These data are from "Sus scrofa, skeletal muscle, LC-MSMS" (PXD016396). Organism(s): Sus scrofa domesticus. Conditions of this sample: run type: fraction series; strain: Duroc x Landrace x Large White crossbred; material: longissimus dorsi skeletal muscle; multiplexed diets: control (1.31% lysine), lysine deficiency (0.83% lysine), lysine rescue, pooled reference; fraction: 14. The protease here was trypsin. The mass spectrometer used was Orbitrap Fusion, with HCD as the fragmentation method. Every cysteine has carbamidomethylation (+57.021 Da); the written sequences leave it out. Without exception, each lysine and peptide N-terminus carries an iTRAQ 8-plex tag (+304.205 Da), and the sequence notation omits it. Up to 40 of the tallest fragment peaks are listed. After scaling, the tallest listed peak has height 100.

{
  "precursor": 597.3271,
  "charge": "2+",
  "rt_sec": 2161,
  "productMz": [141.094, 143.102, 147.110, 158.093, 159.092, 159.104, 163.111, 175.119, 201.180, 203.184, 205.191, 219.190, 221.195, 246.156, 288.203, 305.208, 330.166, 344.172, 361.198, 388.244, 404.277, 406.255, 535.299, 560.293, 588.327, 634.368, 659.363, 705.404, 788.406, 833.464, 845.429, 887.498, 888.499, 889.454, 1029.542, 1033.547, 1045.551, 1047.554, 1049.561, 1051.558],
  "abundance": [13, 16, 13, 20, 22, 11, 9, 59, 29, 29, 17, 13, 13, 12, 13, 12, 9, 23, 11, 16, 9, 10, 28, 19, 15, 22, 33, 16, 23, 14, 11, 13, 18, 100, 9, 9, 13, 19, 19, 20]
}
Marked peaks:
y(1): 175.12
y(5): 659.36
b(2): 535.30
y(2)-NH3: 344.17
y(6): 788.41
b(3): 634.37
W immonium: 159.09
y(1)-NH3: 158.09
y(4): 560.29
b(4): 705.40
precursor-H2O^2: 588.33
b(5): 833.46
y(2): 361.20
b(1): 406.26
ID: TEVAQWR 0.99
Formula: C46[13C]7H84N15[15N]O15; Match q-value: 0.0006; Measured neutral mass: 1192.640 Da; Order not shown by the fragments: none